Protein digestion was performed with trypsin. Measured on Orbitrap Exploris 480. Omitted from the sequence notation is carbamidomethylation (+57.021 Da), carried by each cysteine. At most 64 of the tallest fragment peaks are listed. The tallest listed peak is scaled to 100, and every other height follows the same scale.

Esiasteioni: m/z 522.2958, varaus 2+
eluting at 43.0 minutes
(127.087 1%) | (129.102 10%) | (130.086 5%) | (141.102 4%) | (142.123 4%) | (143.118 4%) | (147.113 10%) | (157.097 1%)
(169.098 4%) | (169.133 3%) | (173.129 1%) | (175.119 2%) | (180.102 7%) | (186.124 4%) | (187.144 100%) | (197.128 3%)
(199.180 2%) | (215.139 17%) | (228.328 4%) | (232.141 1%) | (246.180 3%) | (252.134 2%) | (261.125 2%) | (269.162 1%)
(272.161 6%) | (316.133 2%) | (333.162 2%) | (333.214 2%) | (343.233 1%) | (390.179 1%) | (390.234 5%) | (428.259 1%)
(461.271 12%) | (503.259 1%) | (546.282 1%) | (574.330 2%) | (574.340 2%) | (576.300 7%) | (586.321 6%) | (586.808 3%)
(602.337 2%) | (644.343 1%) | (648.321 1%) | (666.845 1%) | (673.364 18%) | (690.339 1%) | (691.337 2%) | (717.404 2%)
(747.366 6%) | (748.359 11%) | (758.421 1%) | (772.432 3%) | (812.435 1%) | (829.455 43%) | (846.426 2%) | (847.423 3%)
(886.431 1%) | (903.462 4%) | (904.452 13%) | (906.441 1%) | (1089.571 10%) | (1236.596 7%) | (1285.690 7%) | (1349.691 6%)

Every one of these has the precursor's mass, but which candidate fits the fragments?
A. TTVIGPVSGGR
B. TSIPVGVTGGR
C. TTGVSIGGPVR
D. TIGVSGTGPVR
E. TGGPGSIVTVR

D, TIGVSGTGPVR.

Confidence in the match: very strong
Peaks accounted for:
* 175.119 = y1
* 428.259 = y4
* 772.432 = y8
* 829.455 = y9
* 215.139 = b2
* 272.161 = b3
* 812.435 = y9-NH3
* 197.128 = b2-H2O
* 187.144 = a2
* 129.102 = internal-GV-CO
* 157.097 = internal-GV